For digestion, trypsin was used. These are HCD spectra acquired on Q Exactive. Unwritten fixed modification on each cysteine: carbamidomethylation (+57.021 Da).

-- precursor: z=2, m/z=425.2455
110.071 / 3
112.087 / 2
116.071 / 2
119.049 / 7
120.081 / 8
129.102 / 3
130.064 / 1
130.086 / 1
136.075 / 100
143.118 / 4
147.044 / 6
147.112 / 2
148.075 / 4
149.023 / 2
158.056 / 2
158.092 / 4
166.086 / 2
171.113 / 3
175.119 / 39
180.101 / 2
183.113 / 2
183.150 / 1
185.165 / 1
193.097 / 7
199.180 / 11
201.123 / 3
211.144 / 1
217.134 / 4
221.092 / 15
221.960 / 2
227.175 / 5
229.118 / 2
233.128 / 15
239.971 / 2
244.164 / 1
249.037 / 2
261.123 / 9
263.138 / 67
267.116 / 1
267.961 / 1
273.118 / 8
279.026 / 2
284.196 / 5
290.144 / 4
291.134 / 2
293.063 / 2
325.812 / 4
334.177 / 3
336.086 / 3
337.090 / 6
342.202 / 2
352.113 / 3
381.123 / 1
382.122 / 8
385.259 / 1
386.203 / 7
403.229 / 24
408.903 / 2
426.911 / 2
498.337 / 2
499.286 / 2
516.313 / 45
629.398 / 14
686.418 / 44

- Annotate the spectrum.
  175.119: y(1)
290.144: y(2)
403.229: y(3)
516.313: y(4)
629.398: y(5)
686.418: y(6)
221.092: b(2)
334.177: b(3)
158.092: y(1)-NH3
273.118: y(2)-NH3
386.203: y(3)-NH3
499.286: y(4)-NH3
193.097: a(2)
143.118: internal GI-CO
171.113: internal GI
199.180: internal II-CO
201.123: internal LD-CO
227.175: internal II
229.118: internal LD
284.196: internal GII
342.202: internal ILD
112.087: imm. R-NH3
136.075: imm. Y

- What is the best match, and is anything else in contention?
  #1 YGIILDR (secure, 99%)